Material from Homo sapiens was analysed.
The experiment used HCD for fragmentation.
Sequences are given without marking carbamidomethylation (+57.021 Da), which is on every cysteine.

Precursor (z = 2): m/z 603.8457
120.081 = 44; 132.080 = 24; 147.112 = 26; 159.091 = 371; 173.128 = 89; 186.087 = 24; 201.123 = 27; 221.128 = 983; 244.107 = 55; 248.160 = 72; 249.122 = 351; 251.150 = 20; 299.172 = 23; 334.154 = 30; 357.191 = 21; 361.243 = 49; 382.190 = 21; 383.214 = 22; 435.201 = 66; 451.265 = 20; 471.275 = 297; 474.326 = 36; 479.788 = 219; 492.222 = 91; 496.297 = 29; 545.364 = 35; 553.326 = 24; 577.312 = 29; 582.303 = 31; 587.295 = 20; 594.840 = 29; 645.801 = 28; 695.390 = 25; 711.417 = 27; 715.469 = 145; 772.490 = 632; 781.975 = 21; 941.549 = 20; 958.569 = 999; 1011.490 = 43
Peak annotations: 958.569 (y9) | 221.128 (a2) | 772.490 (y8) | 159.091 (immonium W) | 249.122 (b2) | 471.275 (y9-NH3(2+)) | 479.788 (y9(2+)) | 715.469 (y7) | 492.222 (b4) | 248.160 (y2) | 435.201 (b3) | 244.107 (internal WG) | 361.243 (y3) | 120.081 (immonium F) | 474.326 (y4) | 545.364 (y5) | 334.154 (internal FW) | 594.840 (p-H2O(2+)) | 147.112 (y1) | 553.326 (y10(2+)) | 299.172 (internal GLGA) | 357.191 (internal WGL) | 941.549 (y9-NH3) | 587.295 (b5-H2O)
Shortlist:
1) TFWGLGALLTK [confident]
PTMs: none; Precursor error: -3.3 ppm; Intensity explained: 91%; Protein's organism: Homo sapiens; Observed mass: 1205.677 Da; Order taken from the database: L5-G6